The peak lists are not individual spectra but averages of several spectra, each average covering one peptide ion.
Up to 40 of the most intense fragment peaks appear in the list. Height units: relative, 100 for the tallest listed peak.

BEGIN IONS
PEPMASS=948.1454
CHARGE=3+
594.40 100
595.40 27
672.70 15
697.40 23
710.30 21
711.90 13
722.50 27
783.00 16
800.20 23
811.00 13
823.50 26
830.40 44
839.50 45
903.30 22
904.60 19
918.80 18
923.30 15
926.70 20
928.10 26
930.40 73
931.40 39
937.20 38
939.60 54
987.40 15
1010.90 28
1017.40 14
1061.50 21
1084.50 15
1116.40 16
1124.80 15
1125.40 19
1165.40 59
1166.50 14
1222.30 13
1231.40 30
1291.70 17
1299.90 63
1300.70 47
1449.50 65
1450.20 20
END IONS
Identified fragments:
ion	m/z
y(6)	594.40
y(7)	722.50
y(14)²⁺	697.40
y(16)²⁺	811.00
y(17)²⁺	839.50
y(20)²⁺	1010.90
b(7)	710.30
b(8)	823.50
b(11)	1165.40
b(21)²⁺	1061.50
b(22)²⁺	1125.40
b(26)²⁺	1299.90
y(6) isotope	595.40
b(11) isotope	1166.50
Possible sequences: {"Q(pyro)VAVSELLENVGQVNEQDGGAQPGPVPK": "90%"}
Modified residues: cyclisation to pyroglutamate on Q1 | Intensity explained: 41% | Bonds covered: 8 of 27

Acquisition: Organism: Rattus norvegicus. Which fragmentation method? CID. Fragment m/z values are accurate only to about 0.5.